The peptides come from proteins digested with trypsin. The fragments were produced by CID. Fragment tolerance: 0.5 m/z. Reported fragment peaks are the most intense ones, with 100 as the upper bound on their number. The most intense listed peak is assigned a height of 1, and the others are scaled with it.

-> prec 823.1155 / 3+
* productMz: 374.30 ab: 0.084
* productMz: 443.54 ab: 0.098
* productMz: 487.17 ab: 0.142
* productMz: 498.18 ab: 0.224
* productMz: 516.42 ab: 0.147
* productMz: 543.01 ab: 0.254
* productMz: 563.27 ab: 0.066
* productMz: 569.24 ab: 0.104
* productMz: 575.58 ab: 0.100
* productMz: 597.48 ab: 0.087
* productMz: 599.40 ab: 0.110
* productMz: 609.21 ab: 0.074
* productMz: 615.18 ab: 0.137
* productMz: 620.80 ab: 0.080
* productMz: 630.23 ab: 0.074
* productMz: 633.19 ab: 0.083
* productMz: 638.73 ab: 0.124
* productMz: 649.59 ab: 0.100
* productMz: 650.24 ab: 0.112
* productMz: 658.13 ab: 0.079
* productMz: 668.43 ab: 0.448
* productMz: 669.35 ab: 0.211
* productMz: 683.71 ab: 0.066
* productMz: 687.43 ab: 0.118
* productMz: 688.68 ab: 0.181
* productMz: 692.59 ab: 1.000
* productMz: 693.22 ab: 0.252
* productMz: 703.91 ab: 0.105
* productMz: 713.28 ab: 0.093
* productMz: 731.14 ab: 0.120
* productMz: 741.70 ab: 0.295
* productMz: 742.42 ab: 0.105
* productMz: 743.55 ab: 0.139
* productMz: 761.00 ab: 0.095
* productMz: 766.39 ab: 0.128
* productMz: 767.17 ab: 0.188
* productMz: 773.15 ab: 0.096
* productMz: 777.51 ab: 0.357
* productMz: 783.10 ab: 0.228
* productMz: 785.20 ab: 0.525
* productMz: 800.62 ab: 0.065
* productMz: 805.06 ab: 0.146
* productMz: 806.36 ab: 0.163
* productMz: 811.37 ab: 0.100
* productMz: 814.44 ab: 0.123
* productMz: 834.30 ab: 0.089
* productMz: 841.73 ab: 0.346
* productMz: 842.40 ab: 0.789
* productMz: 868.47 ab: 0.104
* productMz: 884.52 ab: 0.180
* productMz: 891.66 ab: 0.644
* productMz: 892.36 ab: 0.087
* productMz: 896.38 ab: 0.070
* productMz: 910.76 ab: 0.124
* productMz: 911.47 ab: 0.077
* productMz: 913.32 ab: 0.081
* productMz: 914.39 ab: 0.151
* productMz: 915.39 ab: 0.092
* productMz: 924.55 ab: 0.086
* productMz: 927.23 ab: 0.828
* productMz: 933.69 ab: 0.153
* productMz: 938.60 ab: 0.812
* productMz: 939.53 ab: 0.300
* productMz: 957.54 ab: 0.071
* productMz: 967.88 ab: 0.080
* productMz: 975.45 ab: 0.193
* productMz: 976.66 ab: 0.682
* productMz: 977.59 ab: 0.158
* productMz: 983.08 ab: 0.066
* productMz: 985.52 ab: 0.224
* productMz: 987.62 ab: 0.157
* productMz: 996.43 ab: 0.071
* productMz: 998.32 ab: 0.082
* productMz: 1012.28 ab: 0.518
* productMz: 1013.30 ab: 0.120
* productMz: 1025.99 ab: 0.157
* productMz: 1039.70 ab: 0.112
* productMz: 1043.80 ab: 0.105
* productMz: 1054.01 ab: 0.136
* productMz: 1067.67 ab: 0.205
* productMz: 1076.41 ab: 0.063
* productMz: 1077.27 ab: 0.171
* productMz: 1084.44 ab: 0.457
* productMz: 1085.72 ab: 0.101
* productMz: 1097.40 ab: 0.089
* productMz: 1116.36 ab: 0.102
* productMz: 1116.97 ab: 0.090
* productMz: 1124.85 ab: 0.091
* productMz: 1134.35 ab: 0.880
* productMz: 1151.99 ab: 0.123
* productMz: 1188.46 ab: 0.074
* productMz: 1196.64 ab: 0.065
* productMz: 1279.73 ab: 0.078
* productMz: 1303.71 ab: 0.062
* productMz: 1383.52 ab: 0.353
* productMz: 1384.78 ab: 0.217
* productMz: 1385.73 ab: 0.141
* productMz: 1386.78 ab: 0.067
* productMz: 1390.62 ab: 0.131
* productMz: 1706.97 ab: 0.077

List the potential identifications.
SITDVVAVEAVPLDQIDQSLVQK
Confidence: very high

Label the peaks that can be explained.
{"374.30": "y3+", "487.17": "y4+", "1383.52": "y12+", "692.59": "y12++", "741.70": "y13++", "777.51": "y14++", "842.40": "y15++", "891.66": "y16++", "927.23": "y17++", "976.66": "y18++", "1025.99": "y19++", "1134.35": "y21++", "615.18": "b6+", "785.20": "b8+", "914.39": "b9+", "985.52": "b10+", "1084.44": "b11+", "543.01": "b11++", "1097.40": "b21++", "913.32": "y8-NH3+", "498.18": "b5-H2O+", "896.38": "b9-H2O+", "638.73": "b13-H2O++", "938.60": "b18-H2O++", "1151.99": "b22-H2O++", "915.39": "b9+ M+1"}

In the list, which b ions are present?
b6, b8, b9, b10, b11 and b21.